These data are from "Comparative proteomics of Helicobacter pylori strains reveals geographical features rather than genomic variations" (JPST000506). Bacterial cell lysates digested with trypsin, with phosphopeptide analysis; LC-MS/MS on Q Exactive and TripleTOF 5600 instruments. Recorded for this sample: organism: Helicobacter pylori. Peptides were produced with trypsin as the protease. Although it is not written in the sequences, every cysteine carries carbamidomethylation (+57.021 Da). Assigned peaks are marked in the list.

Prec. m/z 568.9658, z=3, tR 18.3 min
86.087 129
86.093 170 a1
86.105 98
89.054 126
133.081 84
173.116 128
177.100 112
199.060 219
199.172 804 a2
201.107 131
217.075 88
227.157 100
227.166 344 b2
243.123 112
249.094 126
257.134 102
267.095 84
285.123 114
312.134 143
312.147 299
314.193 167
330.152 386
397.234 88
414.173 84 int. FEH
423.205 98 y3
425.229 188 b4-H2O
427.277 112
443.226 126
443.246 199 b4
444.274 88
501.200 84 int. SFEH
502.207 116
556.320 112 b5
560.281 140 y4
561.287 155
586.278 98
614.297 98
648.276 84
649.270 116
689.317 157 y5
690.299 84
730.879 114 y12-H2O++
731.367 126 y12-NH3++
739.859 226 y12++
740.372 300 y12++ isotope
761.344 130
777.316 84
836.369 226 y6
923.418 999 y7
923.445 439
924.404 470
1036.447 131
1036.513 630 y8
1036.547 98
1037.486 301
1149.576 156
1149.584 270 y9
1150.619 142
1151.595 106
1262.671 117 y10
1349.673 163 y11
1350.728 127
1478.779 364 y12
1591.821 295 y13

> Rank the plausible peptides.
LLESLLISFEHFEK, probability 99%

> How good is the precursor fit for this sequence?
The theoretical value, m/z 568.9784, yields a relative error of -22.2 ppm.